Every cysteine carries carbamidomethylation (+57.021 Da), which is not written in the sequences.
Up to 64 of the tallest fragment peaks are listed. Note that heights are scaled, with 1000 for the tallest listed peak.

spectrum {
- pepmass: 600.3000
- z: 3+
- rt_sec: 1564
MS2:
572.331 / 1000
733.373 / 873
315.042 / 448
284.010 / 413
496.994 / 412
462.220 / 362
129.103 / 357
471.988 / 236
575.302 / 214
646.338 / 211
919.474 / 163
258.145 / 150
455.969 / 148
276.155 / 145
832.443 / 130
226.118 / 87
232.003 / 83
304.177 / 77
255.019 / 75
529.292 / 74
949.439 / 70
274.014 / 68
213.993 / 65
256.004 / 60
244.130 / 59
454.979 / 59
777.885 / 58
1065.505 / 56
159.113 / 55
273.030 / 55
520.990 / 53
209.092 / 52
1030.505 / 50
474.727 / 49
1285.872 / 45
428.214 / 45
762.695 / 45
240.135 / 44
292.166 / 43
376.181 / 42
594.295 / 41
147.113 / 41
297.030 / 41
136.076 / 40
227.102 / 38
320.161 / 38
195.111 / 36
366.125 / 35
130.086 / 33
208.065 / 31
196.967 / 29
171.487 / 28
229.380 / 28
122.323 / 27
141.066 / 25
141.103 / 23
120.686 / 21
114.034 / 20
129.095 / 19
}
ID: DKYKDTQSVSAIGEEK isolated at M+1 (90%)
PTMs: none; Formula: C76H124N20O30; Theoretical neutral mass: 1796.8792 Da; Bond coverage: 10 of 15; Measured neutral mass: 1797.878 Da (M+1 peak)
What each peak is:
733.373 → y7
462.220 → y4
129.103 → y1-H2O
575.302 → y5
646.338 → y6
919.474 → y9
258.145 → y2-H2O
276.155 → y2
832.443 → y8
226.118 → b2-H2O
949.439 → b8-NH3
244.130 → b2
777.885 → y14^2
1030.505 → y10-NH3
474.727 → b8-H2O^2
376.181 → b6^2
594.295 → precursor-NH3^3
147.113 → y1
136.076 → immonium Y
227.102 → b2-NH3
130.086 → y1-NH3

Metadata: The biological source of the sample is Homo sapiens. Protease used: trypsin. Method used for fragmentation: HCD.